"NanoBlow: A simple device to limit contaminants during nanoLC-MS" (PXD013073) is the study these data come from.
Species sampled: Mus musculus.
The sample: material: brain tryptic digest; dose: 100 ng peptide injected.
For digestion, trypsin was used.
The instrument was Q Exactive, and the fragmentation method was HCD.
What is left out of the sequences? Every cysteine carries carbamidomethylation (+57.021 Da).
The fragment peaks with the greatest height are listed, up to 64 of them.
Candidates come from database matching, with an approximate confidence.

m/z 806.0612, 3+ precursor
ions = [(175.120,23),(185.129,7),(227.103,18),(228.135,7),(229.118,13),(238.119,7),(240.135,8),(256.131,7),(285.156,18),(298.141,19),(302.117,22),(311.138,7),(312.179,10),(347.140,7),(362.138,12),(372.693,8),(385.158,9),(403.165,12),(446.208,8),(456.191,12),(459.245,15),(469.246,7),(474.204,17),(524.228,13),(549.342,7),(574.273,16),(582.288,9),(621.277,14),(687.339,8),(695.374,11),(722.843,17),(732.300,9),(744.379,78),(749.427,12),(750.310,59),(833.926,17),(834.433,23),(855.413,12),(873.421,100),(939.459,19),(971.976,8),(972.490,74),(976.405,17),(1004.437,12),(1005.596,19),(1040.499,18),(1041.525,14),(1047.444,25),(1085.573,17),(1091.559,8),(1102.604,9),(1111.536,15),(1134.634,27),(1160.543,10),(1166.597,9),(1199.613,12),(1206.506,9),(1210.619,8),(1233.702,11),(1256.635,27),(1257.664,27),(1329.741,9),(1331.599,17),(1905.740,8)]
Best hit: PGM[Oxidation]TAFEPEALGNLVEGLDFHR
Posterior probability: 75%
Other candidates: P[Oxidation]GMTAFEPEALGNLVEGLDFHR, probability 25%
The peaks do not settle the modification site.
Peak identities for the leading candidate: y1 (175.120), int AL (185.129), int EP (227.103), int NL (228.135), int VE (229.118), b3-CH4SO (238.119), int LGN (285.156), int PEA (298.141), b3 (302.117), y2 (312.179), y6²⁺ (372.693), b4-H2O (385.158), b4 (403.165), a5 (446.208), b5-H2O (456.191), y3 (459.245), b5 (474.204), y4 (574.273), int PEALGN (582.288), b6 (621.277), b7-H2O (732.300), y6 (744.379), b7 (750.310), y15²⁺ (833.926), y15²⁺ iso1 (834.433), y7-H2O (855.413), y7 (873.421), y17²⁺ (971.976), y8 (972.490), b9 (976.405), b10 (1047.444), y9 (1085.573), b11 (1160.543), y10 (1199.613), y11 (1256.635), b13 (1331.599)